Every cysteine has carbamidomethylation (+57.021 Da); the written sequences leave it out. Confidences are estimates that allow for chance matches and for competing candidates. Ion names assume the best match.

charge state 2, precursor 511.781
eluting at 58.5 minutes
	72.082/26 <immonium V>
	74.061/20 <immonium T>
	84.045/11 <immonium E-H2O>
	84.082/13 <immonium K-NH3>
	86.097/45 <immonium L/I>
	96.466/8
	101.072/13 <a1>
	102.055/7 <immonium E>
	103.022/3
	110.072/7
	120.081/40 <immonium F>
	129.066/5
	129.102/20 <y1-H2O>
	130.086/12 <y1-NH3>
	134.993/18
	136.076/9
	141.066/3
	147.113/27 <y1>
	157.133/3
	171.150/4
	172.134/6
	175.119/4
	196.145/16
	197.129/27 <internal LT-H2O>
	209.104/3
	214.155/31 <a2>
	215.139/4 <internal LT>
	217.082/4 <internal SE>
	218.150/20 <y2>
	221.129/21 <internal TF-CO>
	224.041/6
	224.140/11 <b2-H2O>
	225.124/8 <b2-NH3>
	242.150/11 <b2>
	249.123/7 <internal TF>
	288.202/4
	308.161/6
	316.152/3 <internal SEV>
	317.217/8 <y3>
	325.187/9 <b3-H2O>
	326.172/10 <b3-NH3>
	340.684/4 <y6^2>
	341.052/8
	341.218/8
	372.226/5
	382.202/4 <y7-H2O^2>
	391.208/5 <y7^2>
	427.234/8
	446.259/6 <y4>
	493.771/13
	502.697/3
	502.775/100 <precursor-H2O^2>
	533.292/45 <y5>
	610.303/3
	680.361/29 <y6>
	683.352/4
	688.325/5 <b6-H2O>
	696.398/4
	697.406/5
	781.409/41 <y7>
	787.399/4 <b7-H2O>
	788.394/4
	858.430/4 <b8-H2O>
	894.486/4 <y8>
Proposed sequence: QLTFSEVAK
Assignment confidence: secure, 99%
Matched intensity: 80%
Bonds covered: 8 of 8
Organism: Pristionchus pacificus
Observed mass: 1021.547 Da

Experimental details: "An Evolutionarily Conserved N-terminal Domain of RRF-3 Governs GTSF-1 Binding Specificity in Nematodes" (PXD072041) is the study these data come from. The study's record names Caenorhabditis briggsae and Pristionchus pacificus. Recorded for this sample: material: whole animals (gravid adults); genotype: wild type; treatment: IgG control (rabbit IgG); time: adult; extract: immunoprecipitation. Cleaved with trypsin. Tandem mass spectra were obtained on Q Exactive Plus by means of HCD fragmentation.